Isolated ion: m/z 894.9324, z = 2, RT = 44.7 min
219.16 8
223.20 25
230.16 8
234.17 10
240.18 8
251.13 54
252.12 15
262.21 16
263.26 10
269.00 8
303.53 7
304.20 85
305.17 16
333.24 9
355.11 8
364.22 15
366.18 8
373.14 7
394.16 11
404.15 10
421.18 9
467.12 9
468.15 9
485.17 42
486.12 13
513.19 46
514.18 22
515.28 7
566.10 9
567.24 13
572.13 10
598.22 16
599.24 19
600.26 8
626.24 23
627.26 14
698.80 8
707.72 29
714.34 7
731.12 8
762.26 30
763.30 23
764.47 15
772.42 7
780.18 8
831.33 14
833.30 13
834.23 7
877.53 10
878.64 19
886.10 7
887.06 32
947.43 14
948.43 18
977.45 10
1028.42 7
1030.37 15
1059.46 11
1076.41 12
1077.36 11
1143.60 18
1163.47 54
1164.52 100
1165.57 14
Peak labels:
304.20 → y2
485.17 → a4
513.19 → b4
566.10 → y4
598.22 → a5
626.24 → b5
762.26 → y6
833.30 → y7
834.23 → y7 isotope
886.10 → prec-H2O++
947.43 → y8
1059.46 → y9-NH3
1076.41 → y9
1163.47 → y10
Putative peptide: FDIHLSENAPVFDER
P(correct): 99%
Matched intensity: 33%
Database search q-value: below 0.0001
Protein's organism: Bacillus subtilis
Residues the ladder does not order: F1-H4, P10-V11, F12-D13, E14-R15

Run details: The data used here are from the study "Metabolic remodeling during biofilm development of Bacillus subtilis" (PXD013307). Sample from Bacillus subtilis subsp. subtilis NCIB 3610 = ATCC 6051 = DSM 10. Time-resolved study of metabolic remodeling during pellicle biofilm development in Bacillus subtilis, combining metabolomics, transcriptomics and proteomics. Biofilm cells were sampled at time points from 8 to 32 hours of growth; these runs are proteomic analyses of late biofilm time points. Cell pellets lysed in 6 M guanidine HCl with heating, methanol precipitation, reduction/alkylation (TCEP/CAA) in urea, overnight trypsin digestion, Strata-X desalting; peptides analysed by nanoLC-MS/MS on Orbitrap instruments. Experimental condition: strain: NCIB 3610; material: pellicle biofilm cells; time: 28 h. Protease: trypsin. Peptides were fragmented with HCD. Fragment tolerance: 0.5 m/z.